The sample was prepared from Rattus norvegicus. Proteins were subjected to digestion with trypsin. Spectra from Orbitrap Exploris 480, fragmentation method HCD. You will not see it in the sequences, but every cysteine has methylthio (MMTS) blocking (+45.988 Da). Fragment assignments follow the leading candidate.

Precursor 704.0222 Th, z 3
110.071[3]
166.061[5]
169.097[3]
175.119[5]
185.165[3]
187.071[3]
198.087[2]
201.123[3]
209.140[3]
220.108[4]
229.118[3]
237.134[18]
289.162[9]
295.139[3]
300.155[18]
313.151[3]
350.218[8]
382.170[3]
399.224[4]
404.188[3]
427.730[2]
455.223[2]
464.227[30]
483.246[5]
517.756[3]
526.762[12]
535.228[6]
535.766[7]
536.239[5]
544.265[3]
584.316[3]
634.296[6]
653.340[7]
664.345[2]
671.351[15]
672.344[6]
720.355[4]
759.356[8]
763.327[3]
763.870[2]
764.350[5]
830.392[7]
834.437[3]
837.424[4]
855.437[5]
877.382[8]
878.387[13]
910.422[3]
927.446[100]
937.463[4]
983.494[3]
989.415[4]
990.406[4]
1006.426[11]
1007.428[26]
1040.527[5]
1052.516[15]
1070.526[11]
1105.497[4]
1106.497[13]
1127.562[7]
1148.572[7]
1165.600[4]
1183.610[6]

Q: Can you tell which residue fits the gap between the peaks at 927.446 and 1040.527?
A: A difference of 113.081 is observed; it matches leucine or isoleucine (L/I), residue mass 113.084.

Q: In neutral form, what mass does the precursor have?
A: First m/z − 1.00728, then × 3: 2109.045 Da.

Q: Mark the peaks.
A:
mz,ion
110.071,immonium H
169.097,internal PA
175.119,y1
201.123,internal LS
209.140,a2
237.134,b2
295.139,internal PSQ-H2O
313.151,internal PSQ
350.218,b3
455.223,y8-H2O^2
464.227,y8^2
483.246,b9-H2O^2
526.762,b10-H2O^2
535.766,b10^2
544.265,y4
584.316,b5
653.340,b6-H2O
671.351,b6
720.355,y13^2
759.356,y6
763.870,y14^2
830.392,y7
855.437,b8
910.422,y8-NH3
927.446,y8
937.463,y17^2
983.494,b9
1040.527,y9
1052.516,b10-H2O
1070.526,b10
1127.562,y10
1165.600,b11-H2O
1183.610,b11

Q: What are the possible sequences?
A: VHLSFSPSQSLPASQTHMR
Reliability: 0.99
Other contenders: none close

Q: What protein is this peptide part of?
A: Alpha-1-inhibitor 3 (A1i3, P14046), residues 568 to 586 (shared; other genes: 3).

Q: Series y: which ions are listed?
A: y1, y4, y6, y7, y8, y9, y10, y13, y14 and y17.

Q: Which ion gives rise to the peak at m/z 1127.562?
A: Assignment for m/z 1127.562: y10, i.e. the last 10 residues (SLPASQTHMR), charge 1+.